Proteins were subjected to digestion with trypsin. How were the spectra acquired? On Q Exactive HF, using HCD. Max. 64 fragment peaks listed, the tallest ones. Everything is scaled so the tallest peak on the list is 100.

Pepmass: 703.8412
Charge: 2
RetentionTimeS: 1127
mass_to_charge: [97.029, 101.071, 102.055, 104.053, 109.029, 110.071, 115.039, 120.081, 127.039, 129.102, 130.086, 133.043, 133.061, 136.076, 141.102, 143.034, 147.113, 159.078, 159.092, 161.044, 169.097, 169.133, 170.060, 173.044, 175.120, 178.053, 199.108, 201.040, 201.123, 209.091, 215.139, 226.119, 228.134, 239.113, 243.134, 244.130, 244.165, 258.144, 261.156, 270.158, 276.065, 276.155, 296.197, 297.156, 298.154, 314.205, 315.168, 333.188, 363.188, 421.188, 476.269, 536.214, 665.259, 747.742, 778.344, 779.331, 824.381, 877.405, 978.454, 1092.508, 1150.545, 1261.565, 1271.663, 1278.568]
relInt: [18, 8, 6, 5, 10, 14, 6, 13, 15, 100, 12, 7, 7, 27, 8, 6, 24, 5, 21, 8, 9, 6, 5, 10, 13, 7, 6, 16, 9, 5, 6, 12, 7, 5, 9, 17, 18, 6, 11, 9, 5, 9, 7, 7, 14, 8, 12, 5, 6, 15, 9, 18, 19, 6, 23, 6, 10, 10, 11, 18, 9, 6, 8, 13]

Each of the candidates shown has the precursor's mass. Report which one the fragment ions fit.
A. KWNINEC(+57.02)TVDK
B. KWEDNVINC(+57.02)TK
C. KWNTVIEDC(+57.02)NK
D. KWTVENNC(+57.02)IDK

C, namely KWNTVIEDC(+57.02)NK.

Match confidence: almost certain
What each peak is:
  102.055 immonium E
  129.102 y1-18
  130.086 y1-17
  133.043 immonium C(cam)
  147.113 y1
  159.092 immonium W
  244.130 y2-17
  261.156 y2
  296.197 internal TVI-18
  298.154 b2-17
  314.205 internal TVI
  315.168 b5(2+)
  421.188 y3
  536.214 y4
  665.259 y5
  778.344 y6
  877.405 y7
  978.454 y8
  1092.508 y9
  1261.565 y10-17
  1278.568 y10